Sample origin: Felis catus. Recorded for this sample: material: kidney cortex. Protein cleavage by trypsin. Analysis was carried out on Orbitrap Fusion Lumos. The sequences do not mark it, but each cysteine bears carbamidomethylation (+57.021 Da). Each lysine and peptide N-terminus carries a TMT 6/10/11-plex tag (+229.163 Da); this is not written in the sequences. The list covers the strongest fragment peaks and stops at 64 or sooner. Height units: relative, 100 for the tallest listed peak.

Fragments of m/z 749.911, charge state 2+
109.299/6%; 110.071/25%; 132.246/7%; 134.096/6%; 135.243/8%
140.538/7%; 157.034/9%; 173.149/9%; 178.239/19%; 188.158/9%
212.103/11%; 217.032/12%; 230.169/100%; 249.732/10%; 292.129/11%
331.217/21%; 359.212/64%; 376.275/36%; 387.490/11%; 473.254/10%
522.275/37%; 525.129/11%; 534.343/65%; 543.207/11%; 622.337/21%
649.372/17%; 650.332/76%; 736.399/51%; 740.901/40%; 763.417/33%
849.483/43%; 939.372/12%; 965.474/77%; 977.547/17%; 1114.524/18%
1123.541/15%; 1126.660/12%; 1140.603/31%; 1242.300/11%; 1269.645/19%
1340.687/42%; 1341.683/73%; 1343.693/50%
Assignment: EYQLSDSAK - near certain
PTMs: only the fixed ones
Molecular formula: C60[13C]8H109N13[15N]2O22
Calculated mass: 1497.8081 Da
Matched intensity: 64%
Source protein: Guanine nucleotide-binding protein subunit alpha (GNA11, A0ABI8ARC0)
Location: 150-158
Peak assignments: 376.275 -> y1; 534.343 -> y3; 649.372 -> y4; 736.399 -> y5; 849.483 -> y6; 977.547 -> y7; 1140.603 -> y8; 359.212 -> b1; 522.275 -> b2; 650.332 -> b3; 763.417 -> b4; 965.474 -> b6; 1123.541 -> b8; 331.217 -> a1; 622.337 -> a3; 740.901 -> precursor-H2O++; 292.129 -> int(YQ); 230.169 -> tag ion